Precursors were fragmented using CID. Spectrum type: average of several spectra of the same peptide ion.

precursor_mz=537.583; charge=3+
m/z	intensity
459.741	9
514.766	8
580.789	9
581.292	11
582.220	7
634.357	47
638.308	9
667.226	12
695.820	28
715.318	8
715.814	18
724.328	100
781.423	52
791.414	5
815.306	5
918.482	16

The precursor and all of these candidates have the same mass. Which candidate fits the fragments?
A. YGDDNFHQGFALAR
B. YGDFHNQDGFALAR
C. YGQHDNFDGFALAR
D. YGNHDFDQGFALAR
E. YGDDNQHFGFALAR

Select E (YGDDNQHFGFALAR). b and y ion matches: 5 for A, 4 for B, 3 for C, 3 for D and 8 for E.

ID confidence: near certain
Marked peaks:
634.357: y(6)
781.423: y(7)
918.482: y(8)
459.741: y(8)++
580.789: y(10)++
638.308: y(11)++
695.820: y(12)++
724.328: y(13)++
715.318: y(13)-H2O++
715.814: y(13)-NH3++
582.220: b(10)-H2O++
581.292: y(10)++ isotope